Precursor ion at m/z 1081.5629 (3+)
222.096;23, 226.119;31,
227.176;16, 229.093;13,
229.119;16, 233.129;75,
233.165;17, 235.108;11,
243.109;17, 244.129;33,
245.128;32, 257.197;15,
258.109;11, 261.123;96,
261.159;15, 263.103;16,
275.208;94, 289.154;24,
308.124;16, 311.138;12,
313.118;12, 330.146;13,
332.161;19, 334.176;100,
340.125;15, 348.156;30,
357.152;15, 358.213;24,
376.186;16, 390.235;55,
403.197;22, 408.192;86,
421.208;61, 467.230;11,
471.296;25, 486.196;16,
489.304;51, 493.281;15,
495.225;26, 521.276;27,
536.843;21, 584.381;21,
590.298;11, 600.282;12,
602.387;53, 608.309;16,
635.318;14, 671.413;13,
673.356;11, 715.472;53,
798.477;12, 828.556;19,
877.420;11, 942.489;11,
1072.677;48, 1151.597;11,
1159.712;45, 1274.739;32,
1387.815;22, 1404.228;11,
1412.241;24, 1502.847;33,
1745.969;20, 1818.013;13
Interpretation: GYLSPYFINNQEAGSVDLDSPFILLVDKK
Estimated confidence: confident, 99%
Modified residues: none; Calculated mass: 3241.6547 Da; Matched intensity: 81%; Cleavages seen: 15 of 28; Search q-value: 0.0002; Neutral mass: 3241.667 Da; Order not shown by the fragments: G1-L3, P5-I8, N9-A13, G14-V16, P21-F22
Fragment matches:
275.21	y2
390.24	y3
489.30	y4
602.39	y5
715.47	y6
828.56	y7
1072.68	y9
536.84	y9++
1159.71	y10
1274.74	y11
1387.82	y12
1502.85	y13
1745.97	y16
1151.60	y21++
334.18	b3
421.21	b4
257.20	y2-H2O
471.30	y4-H2O
584.38	y5-H2O
403.20	b4-H2O
227.18	int(IL)
229.09	int(NN)
229.12	int(DL)
233.13	int(PY-CO)
233.17	int(FI-CO)
243.11	int(NQ)
244.13	int(DK)
245.13	int(PF)
258.11	int(QE)
261.12	int(PY)
261.16	int(FI)
311.14	int(YF)
330.15	int(SPY-H2O)
332.16	int(SPF)
348.16	int(SPY)
357.15	int(NNQ)
358.21	int(PFI)
408.19	int(PYF)
486.20	int(NNQE)
495.23	int(SPYF)
521.28	int(PYFI)
635.32	int(PYFIN)

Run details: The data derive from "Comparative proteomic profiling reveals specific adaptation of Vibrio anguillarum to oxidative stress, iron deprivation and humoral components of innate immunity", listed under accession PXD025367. Taxonomy: Vibrio anguillarum. The protein sample was treated with trypsin for digestion. Precursors were fragmented using HCD; instrument: Q Exactive.